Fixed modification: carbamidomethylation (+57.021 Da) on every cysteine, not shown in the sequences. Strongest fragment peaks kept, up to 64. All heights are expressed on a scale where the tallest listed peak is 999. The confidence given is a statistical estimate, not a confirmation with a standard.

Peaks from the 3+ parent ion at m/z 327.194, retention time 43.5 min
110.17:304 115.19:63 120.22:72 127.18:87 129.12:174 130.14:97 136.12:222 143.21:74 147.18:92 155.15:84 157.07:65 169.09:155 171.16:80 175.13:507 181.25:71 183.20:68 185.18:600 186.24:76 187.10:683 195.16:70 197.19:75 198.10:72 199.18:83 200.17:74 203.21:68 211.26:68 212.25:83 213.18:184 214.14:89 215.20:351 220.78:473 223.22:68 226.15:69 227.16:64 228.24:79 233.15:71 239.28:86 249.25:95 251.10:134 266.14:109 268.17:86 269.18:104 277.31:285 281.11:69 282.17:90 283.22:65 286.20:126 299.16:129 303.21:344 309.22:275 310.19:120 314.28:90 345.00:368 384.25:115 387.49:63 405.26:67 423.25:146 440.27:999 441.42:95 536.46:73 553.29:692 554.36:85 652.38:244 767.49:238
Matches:
  LVDVIHQR [0.99]
Modified residues: none
Elemental formula: C43H74N14O12
Intensity explained: 50%
Bond coverage: 6 of 7
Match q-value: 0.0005
Measured neutral mass: 978.560 Da
Assigned peaks: y1 = 175.13, y2 = 303.21, y3 = 440.27, y3++ = 220.78, y4 = 553.29, y4++ = 277.31, y5 = 652.38, y6 = 767.49, y6++ = 384.25, b2 = 213.18, y2-NH3 = 286.20, y3-NH3 = 423.25, b2-H2O = 195.16, a2 = 185.18, immonium H = 110.17, y3 iso1 = 441.42, y4 iso1 = 554.36

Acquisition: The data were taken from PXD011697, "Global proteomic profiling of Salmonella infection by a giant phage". The sample comes from Salmonella phage SPN3US. Conditions of this sample: material: cells; medium: M9CA medium with glucose. The proteins underwent trypsin digestion. Spectrometer: Orbitrap Fusion Lumos. MS2 resolution: low (0.5 m/z tolerance).